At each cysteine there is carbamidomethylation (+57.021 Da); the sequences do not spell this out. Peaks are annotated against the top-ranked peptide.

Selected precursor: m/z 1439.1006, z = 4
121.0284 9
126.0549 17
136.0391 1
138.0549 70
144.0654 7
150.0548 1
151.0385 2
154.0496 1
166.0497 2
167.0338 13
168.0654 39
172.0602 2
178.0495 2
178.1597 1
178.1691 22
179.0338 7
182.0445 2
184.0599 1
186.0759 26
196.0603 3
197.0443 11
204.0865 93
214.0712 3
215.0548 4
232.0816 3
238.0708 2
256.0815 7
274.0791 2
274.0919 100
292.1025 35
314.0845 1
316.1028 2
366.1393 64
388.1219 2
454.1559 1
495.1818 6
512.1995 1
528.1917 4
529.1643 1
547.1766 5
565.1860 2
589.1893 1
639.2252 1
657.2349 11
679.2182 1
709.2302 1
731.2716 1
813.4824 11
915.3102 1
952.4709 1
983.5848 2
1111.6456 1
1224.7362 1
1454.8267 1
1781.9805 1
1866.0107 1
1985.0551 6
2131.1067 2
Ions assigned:
ox HexNAc fragment	138.0549
ox HexNAc fragment	144.0654
ox HexNAc-2H2O	168.0654
ox HexNAc-H2O	186.0759
ox HexNAc	204.0865
ox NeuAc-H2O	274.0919
ox NeuAc	292.1025
ox HexHexNAc	366.1393
ox HexHexNAcFuc	512.1995
ox Hex2HexNAc	528.1917
ox HexHexNAcNeuAc	657.2349
y9	813.4824
b9-17	952.4709
y11	983.5848
y12	1111.6456
y13	1224.7362
y15	1454.8267
Y0	1781.9805
Y1	1985.0551
Y1+Fuc	2131.1067
What it could be:
* NNVTEIQGIPGAASGLIK plus an N-glycan near 3971 Da; its composition is open (0.90)

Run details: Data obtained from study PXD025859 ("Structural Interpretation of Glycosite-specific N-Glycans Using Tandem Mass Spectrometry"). Sample conditions: organism: Mus musculus; material: brain; treatment: untreated; extract: C18 desalting, MAX then HILIC glycopeptide enrichment. Proteolysis: trypsin. Fragmentation: HCD; instrument: Orbitrap Fusion Lumos.